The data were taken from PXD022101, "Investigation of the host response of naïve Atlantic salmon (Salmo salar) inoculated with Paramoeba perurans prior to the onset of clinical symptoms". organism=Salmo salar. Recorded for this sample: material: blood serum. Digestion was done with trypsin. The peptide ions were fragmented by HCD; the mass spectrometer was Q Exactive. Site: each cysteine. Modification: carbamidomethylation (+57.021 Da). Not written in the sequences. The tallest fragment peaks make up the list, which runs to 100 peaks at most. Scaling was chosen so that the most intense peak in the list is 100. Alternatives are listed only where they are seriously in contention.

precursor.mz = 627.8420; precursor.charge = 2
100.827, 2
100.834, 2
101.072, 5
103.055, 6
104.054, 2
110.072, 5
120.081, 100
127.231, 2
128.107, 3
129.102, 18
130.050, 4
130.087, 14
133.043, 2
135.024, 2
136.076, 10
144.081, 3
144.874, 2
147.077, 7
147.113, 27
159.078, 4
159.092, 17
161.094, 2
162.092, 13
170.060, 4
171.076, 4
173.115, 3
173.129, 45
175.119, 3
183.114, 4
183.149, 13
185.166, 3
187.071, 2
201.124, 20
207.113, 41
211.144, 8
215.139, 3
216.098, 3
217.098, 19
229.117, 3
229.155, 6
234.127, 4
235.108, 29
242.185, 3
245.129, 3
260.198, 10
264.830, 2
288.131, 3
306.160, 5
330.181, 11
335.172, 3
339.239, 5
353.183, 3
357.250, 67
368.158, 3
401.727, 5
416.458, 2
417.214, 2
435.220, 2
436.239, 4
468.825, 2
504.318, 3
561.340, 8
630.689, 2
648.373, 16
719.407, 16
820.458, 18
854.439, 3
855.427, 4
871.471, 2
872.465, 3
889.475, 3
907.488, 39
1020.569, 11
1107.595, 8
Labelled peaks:
| m/z | ion |
|---|---|
| 120.08 | F immonium |
| 357.25 | y3 |
| 173.13 | internal SL-CO |
| 207.11 | a2 |
| 907.49 | y9 |
| 235.11 | b2 |
| 147.11 | y1 |
| 201.12 | internal SL |
| 217.10 | b2-H2O |
| 820.46 | y8 |
| 129.10 | y1-H2O |
| 719.41 | y7 |
| 648.37 | y6 |
| 130.09 | y1-NH3 |
| 183.15 | internal PL-CO |
| 1020.57 | y10 |
| 330.18 | b3-H2O |
| 260.20 | y2 |
| 561.34 | y5 |
| 211.14 | internal PL |
| 1107.60 | y11 |
| 339.24 | y3-H2O |
| 401.73 | y8-H2O++ |
| 159.08 | internal AS |
| 183.11 | internal SL-H2O |
| 504.32 | y4 |
| 216.10 | internal ASG |
| 889.48 | y9-H2O |
| 242.19 | y2-H2O |
| 245.13 | internal FP |
| 417.21 | b4-H2O |
| 435.22 | b4 |
Rank 1: FSLSTASGFPLK [99%]
PTMs: none | Formula: C59H91N13O17 | Monoisotopic mass: 1253.6656 Da | Precursor mass error: +3.1 ppm | Bond coverage: 11 of 11 | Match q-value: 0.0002 | Source protein: Apolipoprotein B-100 (LOC106571178, A0A1S3M854) | Residues: 834-845 | Protein's organism: Salmo salar | Precursor neutral mass: 1253.669 Da | Stretches of unproven order: none